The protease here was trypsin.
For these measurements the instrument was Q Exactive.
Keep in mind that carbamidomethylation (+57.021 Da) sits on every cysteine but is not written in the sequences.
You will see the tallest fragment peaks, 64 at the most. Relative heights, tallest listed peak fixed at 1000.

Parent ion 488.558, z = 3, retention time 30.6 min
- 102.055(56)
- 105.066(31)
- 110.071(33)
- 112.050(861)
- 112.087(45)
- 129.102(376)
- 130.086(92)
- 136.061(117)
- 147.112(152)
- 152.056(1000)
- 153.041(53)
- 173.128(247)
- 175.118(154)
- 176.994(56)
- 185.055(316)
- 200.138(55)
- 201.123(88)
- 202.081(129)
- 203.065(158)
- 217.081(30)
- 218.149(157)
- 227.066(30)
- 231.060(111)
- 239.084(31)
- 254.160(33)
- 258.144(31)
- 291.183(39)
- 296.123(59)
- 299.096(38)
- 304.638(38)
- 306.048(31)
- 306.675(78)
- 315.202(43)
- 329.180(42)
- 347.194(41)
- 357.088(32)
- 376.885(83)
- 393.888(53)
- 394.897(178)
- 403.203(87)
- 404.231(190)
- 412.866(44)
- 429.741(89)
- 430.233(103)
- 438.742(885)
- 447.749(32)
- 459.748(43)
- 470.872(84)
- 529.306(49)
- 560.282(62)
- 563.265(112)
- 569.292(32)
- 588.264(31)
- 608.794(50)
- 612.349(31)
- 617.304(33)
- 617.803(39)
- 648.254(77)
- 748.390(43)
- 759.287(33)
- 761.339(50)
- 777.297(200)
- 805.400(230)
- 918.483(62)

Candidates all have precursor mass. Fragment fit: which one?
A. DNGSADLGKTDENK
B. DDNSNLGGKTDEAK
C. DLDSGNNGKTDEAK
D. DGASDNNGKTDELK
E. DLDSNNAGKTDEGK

B

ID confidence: secure, 99%
Explained peaks: 102.06 imm. E, 129.10 y1-H2O, 130.09 y1-NH3, 147.11 y1, 200.14 y2-H2O, 201.12 y2-NH3, 203.07 a2, 218.15 y2, 231.06 b2, 329.18 y3-H2O, 347.19 y3, 403.20 y8^2, 459.75 y9^2, 560.28 y11^2, 563.27 y5, 608.79 y12-NH3^2, 617.30 y12^2, 617.80 y12^2 M+1, 805.40 y8, 918.48 y9